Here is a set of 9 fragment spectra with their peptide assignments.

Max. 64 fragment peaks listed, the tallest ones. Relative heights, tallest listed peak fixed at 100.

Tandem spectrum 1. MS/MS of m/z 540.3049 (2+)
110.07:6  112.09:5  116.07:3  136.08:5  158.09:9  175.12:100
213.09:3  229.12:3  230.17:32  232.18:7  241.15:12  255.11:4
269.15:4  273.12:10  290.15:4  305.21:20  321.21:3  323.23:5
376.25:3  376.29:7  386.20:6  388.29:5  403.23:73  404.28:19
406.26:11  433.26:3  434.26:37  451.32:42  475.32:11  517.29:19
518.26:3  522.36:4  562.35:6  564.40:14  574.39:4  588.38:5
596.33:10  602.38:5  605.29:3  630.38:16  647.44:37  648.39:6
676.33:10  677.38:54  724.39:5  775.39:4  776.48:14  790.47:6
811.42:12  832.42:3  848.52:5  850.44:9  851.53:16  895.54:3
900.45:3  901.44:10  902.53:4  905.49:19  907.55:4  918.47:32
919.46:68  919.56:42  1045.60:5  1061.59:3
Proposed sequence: [+304.2071]-VASDLDR (firm)
Fragment ions:
ion	m/z
Imm-R-NH3	112.09
y1-NH3	158.09
y1	175.12
y2-NH3	273.12
y2	290.15
whole tag	305.21
a1	376.29
y3-NH3	386.20
y3	403.23
b1	404.28
b2	475.32
y4	518.26
b3	562.35
y5	605.29
y6	676.33
b4	677.38
b5	790.47
b6	905.49

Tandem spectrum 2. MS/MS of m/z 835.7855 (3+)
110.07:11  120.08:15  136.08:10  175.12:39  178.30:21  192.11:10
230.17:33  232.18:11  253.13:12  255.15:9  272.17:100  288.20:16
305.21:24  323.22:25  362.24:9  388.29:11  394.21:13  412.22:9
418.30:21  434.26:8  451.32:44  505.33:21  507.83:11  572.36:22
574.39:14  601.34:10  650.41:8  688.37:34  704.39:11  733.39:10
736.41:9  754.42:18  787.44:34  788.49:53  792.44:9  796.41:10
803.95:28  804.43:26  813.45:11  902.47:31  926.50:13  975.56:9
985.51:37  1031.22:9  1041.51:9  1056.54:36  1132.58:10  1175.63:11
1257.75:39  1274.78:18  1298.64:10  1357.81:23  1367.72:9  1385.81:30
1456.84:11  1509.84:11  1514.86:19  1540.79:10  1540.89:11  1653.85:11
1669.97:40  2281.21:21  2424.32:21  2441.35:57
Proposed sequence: [+304.2071]-IRVDILENQAM[+15.9949]DVSNQLAR (firm)
Fragment ions:
ion	m/z
y1	175.12
whole tag	305.21
b1	418.30
b6++	507.83
b7++	572.36
y5	601.34
y6	688.37
y7	787.44
b4	788.49
y8	902.47
y9-CH4SO	985.51
y10-CH4SO	1056.54
b8	1257.75
y12-CH4SO	1298.64
a9	1357.81
b9	1385.81
b10	1456.84
y15-CH4SO	1653.85

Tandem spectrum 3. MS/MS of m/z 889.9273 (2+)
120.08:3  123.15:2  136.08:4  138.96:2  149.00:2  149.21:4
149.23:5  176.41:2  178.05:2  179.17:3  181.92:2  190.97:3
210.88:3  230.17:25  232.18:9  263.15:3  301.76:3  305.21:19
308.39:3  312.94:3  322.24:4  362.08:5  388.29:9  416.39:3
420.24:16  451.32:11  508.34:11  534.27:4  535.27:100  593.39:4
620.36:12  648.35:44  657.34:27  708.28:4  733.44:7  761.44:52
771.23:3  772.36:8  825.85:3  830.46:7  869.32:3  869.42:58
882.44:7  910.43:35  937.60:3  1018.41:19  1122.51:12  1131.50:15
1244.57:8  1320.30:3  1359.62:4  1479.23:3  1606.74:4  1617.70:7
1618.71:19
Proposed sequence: [+304.2071]-DDILC[+45.9877]PDC[+45.9877]GK[+304.2071] (good)
Fragment ions:
ion	m/z
whole tag	305.21
C[+45.9877]PD internal	362.08
b1	420.24
y1	451.32
y2	508.34
b2	535.27
a3	620.36
b3	648.35
y3	657.34
a4	733.44
b4	761.44
y4	772.36
y5	869.42
a5	882.44
b5	910.43
y6	1018.41
b7	1122.51
y7	1131.50
y8	1244.57
y9	1359.62

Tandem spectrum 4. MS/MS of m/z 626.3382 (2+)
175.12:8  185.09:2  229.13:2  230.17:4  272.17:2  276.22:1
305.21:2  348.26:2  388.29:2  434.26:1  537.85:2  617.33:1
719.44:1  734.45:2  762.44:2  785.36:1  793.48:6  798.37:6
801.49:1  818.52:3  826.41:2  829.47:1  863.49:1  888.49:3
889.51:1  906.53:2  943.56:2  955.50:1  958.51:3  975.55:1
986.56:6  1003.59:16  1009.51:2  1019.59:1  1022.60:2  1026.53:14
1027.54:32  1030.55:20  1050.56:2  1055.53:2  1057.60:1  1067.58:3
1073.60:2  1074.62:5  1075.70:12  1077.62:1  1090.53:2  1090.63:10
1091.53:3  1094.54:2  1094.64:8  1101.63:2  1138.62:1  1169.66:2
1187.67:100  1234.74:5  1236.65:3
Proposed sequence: [+42.0106]-AAPSM[+15.9949]K[+304.2071]ER (good)
Fragment ions:
ion	m/z
y1	175.12
b2	185.09
whole tag	305.21
precursor-H2O++	617.33
y3-NH3	719.44
y5-CH4SO	906.53
y6-CH4SO	1003.59
y6-NH3	1050.56
y6	1067.58
y7-CH4SO	1074.62
y7	1138.62

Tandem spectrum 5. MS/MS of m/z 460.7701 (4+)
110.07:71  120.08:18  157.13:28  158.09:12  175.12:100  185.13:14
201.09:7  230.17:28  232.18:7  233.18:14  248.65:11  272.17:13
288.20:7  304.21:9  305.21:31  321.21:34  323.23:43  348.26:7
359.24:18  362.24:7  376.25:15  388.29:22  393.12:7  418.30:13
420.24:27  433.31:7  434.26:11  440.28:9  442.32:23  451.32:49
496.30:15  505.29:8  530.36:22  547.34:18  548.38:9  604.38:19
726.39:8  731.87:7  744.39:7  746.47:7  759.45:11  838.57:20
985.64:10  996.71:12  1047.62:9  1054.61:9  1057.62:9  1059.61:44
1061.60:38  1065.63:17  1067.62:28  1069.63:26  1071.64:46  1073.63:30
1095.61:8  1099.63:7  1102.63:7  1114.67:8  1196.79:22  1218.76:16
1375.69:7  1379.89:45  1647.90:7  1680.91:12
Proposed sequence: [+304.2071]-TK[+304.2071]FETEHALR (firm)
Fragment ions:
ion	m/z
Imm-H	110.07
Imm-F	120.08
y1-NH3	158.09
y1	175.12
y4++	248.65
y2	288.20
whole tag	305.21
y3	359.24
y4	496.30
y6	726.39
b2	838.57
b3	985.64
b4	1114.67

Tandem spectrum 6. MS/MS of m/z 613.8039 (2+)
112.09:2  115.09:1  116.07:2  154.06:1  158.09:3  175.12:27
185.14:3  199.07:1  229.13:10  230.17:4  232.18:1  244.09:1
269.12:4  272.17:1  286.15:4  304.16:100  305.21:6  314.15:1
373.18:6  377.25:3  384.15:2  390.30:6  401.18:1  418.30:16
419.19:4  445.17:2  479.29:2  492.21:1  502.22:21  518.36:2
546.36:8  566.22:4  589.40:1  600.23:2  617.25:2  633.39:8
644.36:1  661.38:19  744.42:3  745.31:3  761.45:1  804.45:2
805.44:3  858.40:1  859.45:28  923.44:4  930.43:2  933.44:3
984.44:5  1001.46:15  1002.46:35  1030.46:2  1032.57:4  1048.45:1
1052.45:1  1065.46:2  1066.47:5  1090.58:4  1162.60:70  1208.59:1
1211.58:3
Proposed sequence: [+304.2071]-LQDM[+15.9949]DER (firm)
Fragment ions:
ion	m/z
Imm-R-NH3	112.09
y1-NH3	158.09
y1	175.12
QD internal	244.09
y2-H2O	286.15
y2	304.16
whole tag	305.21
a1	390.30
y3-H2O	401.18
b1	418.30
y3	419.19
y4-CH4SO	502.22
a2	518.36
b2	546.36
y4	566.22
y5-CH4SO	617.25
a3	633.39
b3-NH3	644.36
b3	661.38
b4-CH4SO	744.42
y6-CH4SO	745.31
b5-CH4SO	859.45
b5	923.44

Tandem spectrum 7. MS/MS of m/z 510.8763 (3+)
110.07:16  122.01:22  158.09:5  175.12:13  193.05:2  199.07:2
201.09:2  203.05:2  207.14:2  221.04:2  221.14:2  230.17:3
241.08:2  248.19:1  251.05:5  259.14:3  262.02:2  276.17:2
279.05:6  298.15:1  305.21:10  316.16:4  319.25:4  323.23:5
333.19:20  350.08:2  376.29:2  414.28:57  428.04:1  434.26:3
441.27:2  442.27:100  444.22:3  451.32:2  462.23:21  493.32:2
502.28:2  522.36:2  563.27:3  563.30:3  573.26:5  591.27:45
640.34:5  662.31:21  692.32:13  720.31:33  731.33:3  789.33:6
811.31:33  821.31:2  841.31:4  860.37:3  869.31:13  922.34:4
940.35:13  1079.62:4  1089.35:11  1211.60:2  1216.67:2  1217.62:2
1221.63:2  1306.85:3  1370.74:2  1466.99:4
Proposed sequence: [+304.2071]-HC[+45.9877]EC[+45.9877]AEEGTR (good)
Fragment ions:
ion	m/z
Imm-H	110.07
y1-NH3	158.09
y1	175.12
C[+45.9877]A-CO internal	193.05
AE internal	201.09
C[+45.9877]A internal	221.04
C[+45.9877]E-CO internal	251.05
y2-NH3	259.14
y2	276.17
C[+45.9877]E internal	279.05
whole tag	305.21
y3-NH3	316.16
y3	333.19
EC[+45.9877]A internal	350.08
a1	414.28
C[+45.9877]EC[+45.9877] internal	428.04
b1	442.27
y4-H2O	444.22
y4	462.23
a2	563.27
b2-H2O	573.26
b2	591.27
y6	662.31
a3	692.32
b3	720.31
y7	811.31
a4	841.31
b4	869.31
b5-H2O	922.34
b5	940.35
y9	1089.35

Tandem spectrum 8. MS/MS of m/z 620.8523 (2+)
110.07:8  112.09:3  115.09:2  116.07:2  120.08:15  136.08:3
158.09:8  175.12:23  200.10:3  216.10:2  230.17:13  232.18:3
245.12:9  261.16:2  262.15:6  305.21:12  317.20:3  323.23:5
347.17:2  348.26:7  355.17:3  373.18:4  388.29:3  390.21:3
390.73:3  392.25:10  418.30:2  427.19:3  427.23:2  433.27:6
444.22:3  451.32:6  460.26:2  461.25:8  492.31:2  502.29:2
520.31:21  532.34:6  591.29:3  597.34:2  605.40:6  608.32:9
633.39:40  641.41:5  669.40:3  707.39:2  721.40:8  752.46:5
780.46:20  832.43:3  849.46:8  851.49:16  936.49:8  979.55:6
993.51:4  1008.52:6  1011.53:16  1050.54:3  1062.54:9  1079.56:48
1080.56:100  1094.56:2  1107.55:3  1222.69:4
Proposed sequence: [+304.2071]-SQLFAQSR (firm)
Fragment ions:
ion	m/z
Imm-R-NH3	112.09
Imm-F	120.08
y1-NH3	158.09
y1	175.12
AQ internal	200.10
QS internal	216.10
y2-NH3	245.12
LF internal	261.16
y2	262.15
whole tag	305.21
FAQ internal	347.17
y3-NH3	373.18
y3	390.21
b1	392.25
y4-NH3	444.22
QLFA internal	460.26
y4	461.25
a2	492.31
b2-H2O	502.29
b2	520.31
y5-NH3	591.29
a3	605.40
y5	608.32
b3	633.39
y6	721.40
a4	752.46
b4	780.46
y7-NH3	832.43
y7	849.46
b5	851.49
b6	979.55

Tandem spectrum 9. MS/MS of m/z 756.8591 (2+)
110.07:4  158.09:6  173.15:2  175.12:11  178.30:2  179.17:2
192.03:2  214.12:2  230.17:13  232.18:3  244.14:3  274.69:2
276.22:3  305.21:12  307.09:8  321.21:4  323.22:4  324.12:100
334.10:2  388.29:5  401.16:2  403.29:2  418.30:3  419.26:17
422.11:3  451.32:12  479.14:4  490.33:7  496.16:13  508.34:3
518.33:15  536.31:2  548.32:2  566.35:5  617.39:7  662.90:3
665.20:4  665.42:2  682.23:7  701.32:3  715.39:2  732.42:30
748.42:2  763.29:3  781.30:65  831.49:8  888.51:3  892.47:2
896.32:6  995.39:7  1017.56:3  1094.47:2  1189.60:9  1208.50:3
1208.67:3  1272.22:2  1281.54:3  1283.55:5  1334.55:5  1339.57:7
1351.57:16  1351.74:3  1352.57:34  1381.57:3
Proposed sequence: [+304.2071]-NVVDVGEGDC[+45.9877]R (good)
Fragment ions:
ion	m/z
y1-NH3	158.09
y1	175.12
whole tag	305.21
y2-NH3	307.09
y2	324.12
DVGE internal	401.16
b1	419.26
y3-NH3	422.11
y4-NH3	479.14
a2	490.33
y4	496.16
b2	518.33
b3	617.39
y6-NH3	665.20
y6	682.23
b4-NH3	715.39
b4	732.42
y7-H2O	763.29
y7	781.30
b5	831.49
b6	888.51
y8	896.32
y9	995.39
b7	1017.56
y10	1094.47
b9	1189.60

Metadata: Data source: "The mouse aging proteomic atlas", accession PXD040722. The sample comes from Mus musculus. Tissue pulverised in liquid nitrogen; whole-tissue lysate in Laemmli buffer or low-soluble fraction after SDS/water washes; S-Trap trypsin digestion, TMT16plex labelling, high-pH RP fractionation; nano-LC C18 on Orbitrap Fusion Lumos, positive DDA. Cleaved with trypsin. Spectrometer: Orbitrap Fusion Lumos.